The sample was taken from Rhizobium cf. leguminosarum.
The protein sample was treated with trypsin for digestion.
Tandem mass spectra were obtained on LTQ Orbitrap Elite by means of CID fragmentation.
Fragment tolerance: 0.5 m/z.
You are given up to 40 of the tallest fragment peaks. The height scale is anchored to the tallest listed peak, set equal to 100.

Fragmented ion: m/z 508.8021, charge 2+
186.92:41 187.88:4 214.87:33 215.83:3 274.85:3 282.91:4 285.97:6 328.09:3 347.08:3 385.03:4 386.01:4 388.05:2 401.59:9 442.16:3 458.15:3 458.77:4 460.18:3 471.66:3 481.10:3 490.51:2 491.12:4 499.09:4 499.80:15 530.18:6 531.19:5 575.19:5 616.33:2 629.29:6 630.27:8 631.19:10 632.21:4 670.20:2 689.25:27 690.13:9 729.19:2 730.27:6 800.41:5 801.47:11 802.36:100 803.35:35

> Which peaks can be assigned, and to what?
186.92 = a2, 214.87 = b2, 328.09 = b3, 347.08 = y3, 401.59 = y7^2, 460.18 = y4, 499.80 = precursor-18^2, 575.19 = y5, 670.20 = b6, 689.25 = y6, 690.13 = y6 iso1, 802.36 = y7, 803.35 = y7 iso1

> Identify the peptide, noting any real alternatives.
TLINDLSIK - 99%

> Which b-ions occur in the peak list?
b2, b3 and b6.